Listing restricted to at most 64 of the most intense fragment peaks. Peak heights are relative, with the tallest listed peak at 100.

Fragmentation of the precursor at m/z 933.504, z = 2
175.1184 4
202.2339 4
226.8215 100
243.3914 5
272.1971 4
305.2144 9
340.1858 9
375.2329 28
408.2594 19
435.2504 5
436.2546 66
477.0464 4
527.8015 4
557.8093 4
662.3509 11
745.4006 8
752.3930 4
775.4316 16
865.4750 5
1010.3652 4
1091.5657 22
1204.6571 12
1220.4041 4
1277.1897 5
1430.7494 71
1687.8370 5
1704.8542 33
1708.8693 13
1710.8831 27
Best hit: [+304.2071]-MPELPELVYDSLR [50%] / [+304.2071]-MPEIPELVYDSLR [50%]
Precursor neutral mass: 1864.993 Da
What each peak is for the leading candidate:
* 175.1184 = y1
* 305.2144 = cleaved tag
* 340.1858 = internal PEL
* 375.2329 = y3
* 408.2594 = a1
* 436.2546 = b1
* 662.3509 = b3
* 752.3930 = y6
* 775.4316 = b4
* 865.4750 = y7
* 1091.5657 = y9
* 1204.6571 = y10
* 1430.7494 = y12

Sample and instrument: The sample was digested using trypsin. The data come from Orbitrap Fusion Lumos.